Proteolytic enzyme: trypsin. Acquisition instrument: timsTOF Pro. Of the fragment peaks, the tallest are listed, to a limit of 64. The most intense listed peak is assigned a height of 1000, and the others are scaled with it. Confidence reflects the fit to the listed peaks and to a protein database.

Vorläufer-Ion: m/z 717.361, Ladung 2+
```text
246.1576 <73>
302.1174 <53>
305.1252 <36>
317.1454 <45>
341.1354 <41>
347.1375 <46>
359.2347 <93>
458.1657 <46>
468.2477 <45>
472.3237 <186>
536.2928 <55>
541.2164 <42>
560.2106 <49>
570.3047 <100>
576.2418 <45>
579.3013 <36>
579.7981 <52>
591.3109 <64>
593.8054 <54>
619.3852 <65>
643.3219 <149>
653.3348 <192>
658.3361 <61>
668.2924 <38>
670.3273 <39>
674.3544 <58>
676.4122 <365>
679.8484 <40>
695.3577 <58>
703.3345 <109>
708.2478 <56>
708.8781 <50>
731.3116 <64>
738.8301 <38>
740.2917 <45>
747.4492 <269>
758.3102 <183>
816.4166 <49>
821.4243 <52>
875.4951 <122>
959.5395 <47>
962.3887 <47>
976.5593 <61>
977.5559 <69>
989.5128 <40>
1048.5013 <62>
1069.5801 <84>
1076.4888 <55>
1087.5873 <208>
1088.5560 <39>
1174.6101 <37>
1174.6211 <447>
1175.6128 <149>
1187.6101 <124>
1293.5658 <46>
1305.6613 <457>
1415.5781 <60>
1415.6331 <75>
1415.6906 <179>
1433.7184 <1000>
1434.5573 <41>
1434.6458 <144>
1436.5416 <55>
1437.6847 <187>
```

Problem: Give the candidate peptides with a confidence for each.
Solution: GAMSE[-18.0106]TQAGFLIAR 0.85

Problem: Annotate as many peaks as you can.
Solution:
246.1576 → y2
347.1375 → b4
359.2347 → y3
458.1657 → b5
472.3237 → y4
579.3013 → y11-NH3++
579.7981 → y11-NH3++ isotope
619.3852 → y5
653.3348 → y12++
676.4122 → y6
679.8484 → y13-H2O++
740.2917 → b8-H2O
747.4492 → y7
758.3102 → b8
875.4951 → y8
959.5395 → y9-NH3
962.3887 → b10
976.5593 → y9
977.5559 → y9 isotope
1069.5801 → y10-H2O
1087.5873 → y10
1174.6211 → y11
1305.6613 → y12
1433.7184 → p

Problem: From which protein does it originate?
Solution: TolQ protein (tolQ, A0A0H3CBC4), residues 101 to 114.

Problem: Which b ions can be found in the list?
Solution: b4, b5, b8 and b10.

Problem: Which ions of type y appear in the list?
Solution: y2, y3, y4, y5, y6, y7, y8, y9, y10, y11 and y12.

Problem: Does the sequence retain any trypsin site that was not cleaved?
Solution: No site was missed.